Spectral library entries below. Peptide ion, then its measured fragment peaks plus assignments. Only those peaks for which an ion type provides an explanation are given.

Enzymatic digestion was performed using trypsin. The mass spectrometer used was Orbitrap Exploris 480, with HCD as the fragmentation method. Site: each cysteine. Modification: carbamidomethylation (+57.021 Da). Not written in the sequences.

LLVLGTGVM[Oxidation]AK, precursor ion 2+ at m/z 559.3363
104.053	20 <imm. M>
129.102	25 <y1-H2O>
147.113	15 <y1>
199.180	67 <a2>
200.139	19 <y2-H2O>
227.175	100 <b2>
326.243	36 <b3>
365.183	10 <y3>
521.277	10 <y5>
622.321	10 <y6>
679.343	71 <y7>
792.425	57 <y8>
827.492	13 <y9-CH4SO>
891.493	43 <y9>
900.512	18 <b9>
Assignment confidence: 99%

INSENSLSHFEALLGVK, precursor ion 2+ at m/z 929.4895
120.081	15 <imm. F>
129.102	26 <y1-H2O>
130.086	21 <y1-NH3>
147.113	56 <y1>
173.092	19 <EA-CO internal>
201.087	9 <EA internal>
202.082	10 <NS internal>
228.134	35 <b2>
246.181	18 <y2>
303.202	74 <y3>
315.168	16 <b3>
331.125	11 <NSE internal>
416.286	37 <y4>
426.197	12 <b4-H2O>
444.208	12 <b4>
529.370	17 <y5>
558.256	10 <b5>
600.409	21 <y6>
627.276	17 <b6-H2O>
645.286	16 <b6>
665.313	11 <b12++>
707.887	17 <y13++>
721.853	8 <b13++>
729.452	23 <y7>
741.345	10 <b7-NH3>
758.354	11 <b7>
772.405	9 <y14++>
806.917	9 <b15++>
807.410	12 <y15-NH3++>
815.925	45 <y15++>
856.433	9 <b16++>
864.440	9 <y16-NH3++>
872.950	30 <y16++>
876.523	41 <y8>
920.488	23 <parent-H2O++>
920.980	75 <parent-NH3++>
964.458	9 <b9-H2O>
982.449	31 <b9>
1013.576	54 <y9>
1100.609	100 <y10>
1129.535	15 <b10>
1258.562	15 <b11>
1300.725	32 <y12>
1329.606	26 <b12>
1414.762	34 <y13>
1442.699	32 <b13>
1555.766	33 <b14>
1612.809	16 <b15>
1613.790	15 <y15-NH3>
1630.842	15 <y15>
1711.882	12 <b16>
Assignment confidence: 99%

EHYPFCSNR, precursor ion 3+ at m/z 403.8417
102.055	8 <a1>
110.071	22 <imm. H>
112.087	7 <imm. R-NH3>
120.081	81 <imm. F>
133.043	44 <imm. C(cam)>
136.076	100 <imm. Y>
158.093	7 <y1-NH3>
175.119	43 <y1>
249.098	4 <b2-H2O>
267.110	8 <b2>
289.162	6 <y2>
376.194	33 <y3>
412.161	12 <b3-H2O>
430.172	22 <b3>
519.198	5 <y4-NH3>
527.222	3 <b4>
536.222	37 <y4>
674.293	4 <b5>
683.292	3 <y5>
Assignment confidence: 99%